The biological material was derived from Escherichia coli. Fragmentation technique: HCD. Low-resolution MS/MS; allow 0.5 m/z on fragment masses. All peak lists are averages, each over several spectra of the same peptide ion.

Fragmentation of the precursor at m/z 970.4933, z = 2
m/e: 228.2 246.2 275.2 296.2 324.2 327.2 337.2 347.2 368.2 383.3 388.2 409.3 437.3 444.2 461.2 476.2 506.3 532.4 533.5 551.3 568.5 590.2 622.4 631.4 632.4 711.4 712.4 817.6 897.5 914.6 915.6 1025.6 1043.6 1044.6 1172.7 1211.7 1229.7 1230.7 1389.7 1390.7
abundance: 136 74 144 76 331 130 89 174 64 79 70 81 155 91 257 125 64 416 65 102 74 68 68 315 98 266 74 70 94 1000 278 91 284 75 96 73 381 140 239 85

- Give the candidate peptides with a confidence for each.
  Q[Gln->pyro-Glu]IVLNC[Carbamidomethyl]GEEPSVVANTVK [0.99]

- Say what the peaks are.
  y2-H2O+	228.2
y2+	246.2
a3+	296.2
b3+	324.2
y3+	347.2
a4+	409.3
b4+	437.3
y4-NH3+	444.2
y4+	461.2
y5+	532.4
b5+	551.3
y6+	631.4
y6+ 13C	632.4
b6+	711.4
y8+	817.6
b8+ or y9-NH3+	897.5
y9+	914.6
y9+ 13C	915.6
y10-H2O+	1025.6
y10+	1043.6
y10+ 13C	1044.6
y11+	1172.7
y12-H2O+	1211.7
y12+	1229.7
y12+ 13C	1230.7
y13+	1389.7

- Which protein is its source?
  Chaperonin GroEL (groEL, P0A6F5), residues 453 to 470.

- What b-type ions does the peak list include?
  b3, b4, b5 and b6.

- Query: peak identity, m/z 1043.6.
  m/z 1043.6 is identified as y10+, representing the last 10 residues (EPSVVANTVK), charge 1+.

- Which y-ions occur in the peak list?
  y2, y3, y4, y5, y6, y8, y9, y10, y11, y12 and y13.